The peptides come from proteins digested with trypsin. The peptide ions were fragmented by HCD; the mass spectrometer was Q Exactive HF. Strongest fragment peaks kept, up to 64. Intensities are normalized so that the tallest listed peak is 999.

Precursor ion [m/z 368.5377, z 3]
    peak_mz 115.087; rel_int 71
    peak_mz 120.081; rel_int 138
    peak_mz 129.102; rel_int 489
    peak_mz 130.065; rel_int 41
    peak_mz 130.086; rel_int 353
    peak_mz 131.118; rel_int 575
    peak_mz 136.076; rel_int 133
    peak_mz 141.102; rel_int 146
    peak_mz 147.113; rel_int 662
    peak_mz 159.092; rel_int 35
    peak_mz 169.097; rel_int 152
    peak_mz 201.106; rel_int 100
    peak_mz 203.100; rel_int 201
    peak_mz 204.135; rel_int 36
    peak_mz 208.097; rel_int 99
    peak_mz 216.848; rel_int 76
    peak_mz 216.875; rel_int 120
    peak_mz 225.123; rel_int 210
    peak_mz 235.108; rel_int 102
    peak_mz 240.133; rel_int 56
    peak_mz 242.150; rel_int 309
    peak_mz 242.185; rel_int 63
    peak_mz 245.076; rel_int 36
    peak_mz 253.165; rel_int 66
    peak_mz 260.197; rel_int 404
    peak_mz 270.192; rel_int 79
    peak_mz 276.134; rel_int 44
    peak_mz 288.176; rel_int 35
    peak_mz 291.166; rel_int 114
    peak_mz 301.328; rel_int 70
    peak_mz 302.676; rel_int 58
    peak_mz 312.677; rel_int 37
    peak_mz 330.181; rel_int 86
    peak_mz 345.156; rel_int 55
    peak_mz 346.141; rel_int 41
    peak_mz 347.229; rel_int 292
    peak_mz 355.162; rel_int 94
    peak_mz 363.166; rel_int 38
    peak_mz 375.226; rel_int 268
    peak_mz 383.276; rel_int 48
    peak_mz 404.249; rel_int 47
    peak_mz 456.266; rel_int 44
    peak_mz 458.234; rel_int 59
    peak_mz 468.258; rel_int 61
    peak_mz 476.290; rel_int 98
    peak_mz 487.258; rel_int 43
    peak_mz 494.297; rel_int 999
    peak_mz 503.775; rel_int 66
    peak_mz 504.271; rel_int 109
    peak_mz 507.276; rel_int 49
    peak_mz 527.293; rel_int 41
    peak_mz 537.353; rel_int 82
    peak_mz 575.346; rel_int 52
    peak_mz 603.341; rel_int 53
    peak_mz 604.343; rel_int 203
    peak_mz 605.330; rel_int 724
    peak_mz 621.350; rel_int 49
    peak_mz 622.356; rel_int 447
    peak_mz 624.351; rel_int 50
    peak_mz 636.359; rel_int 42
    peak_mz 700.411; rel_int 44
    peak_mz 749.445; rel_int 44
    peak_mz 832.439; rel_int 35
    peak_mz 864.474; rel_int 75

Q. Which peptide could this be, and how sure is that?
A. PAADIRWFK, 99%

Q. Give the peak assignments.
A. 147.113 y1, 636.359 y4, 749.445 y5, 375.226 y5 2+, 864.474 y6, 468.258 y7 2+, 503.775 y8 2+, 169.097 b2, 240.133 b3, 355.162 b4, 624.351 b6, 312.677 b6 2+, 129.102 y1-H2O, 130.086 y1-NH3, 141.102 a2, 603.341 int. IRWF, 120.081 immonium F, 159.092 immonium W

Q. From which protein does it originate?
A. Cell adhesion molecule 2 (Cadm2, Q8BLQ9), residues 153 to 161.

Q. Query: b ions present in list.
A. b2, b3, b4 and b6.

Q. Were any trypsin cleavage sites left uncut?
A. Missed cleavages: 1; C-terminal to R6.

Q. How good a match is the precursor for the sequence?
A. Calculation gives m/z 368.5381, hence an error of -1.0 ppm.